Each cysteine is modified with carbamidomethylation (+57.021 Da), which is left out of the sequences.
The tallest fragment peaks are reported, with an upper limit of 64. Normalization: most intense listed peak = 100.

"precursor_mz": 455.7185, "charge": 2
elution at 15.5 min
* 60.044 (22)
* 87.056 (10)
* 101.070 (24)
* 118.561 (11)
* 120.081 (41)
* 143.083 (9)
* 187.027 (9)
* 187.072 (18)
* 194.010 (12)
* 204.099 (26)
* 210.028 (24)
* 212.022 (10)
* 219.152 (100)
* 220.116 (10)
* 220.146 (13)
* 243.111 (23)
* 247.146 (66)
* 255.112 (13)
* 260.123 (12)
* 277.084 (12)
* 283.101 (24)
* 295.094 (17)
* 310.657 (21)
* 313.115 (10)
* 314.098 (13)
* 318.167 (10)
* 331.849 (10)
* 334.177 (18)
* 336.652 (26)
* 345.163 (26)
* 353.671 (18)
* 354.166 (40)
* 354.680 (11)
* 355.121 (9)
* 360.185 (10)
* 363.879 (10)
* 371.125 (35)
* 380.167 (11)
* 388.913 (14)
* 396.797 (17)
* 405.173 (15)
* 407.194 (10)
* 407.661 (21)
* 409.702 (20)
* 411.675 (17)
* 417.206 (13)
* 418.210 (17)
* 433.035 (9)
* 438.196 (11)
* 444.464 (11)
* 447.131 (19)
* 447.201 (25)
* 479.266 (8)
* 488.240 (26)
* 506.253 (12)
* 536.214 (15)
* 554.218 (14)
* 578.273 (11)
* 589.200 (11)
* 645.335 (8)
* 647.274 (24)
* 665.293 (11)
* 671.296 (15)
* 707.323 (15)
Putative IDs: {"FVSTASNQG": "good"}
Modifications: none | Mass error: +3.6 ppm | Matched intensity: 38% | Bonds covered: 4 of 8 | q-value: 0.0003 | Protein: Large ribosomal subunit protein uL3 (rplC, I3R7Q9) | Position in protein: 330-338 | Neutral mass: 909.422 Da
Explained peaks:
* 219.152 = a2
* 247.146 = b2
* 120.081 = Imm-F
* 204.099 = y2
* 447.201 = parent-NH3^2
* 647.274 = y7-NH3
* 101.070 = Imm-Q
* 60.044 = Imm-S
* 187.072 = y2-NH3
* 334.177 = b3
* 405.173 = y4
* 707.323 = b7
* 417.206 = b4-H2O
* 260.123 = int(STA)
* 506.253 = b5
* 87.056 = Imm-N

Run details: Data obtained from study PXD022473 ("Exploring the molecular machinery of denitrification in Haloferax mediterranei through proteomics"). Species of origin: Haloferax mediterranei ATCC 33500. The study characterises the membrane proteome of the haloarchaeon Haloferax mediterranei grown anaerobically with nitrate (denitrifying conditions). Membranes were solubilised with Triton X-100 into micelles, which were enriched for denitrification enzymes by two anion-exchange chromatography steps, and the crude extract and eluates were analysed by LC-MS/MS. The digestion used trypsin. The spectra were recorded with CID fragmentation.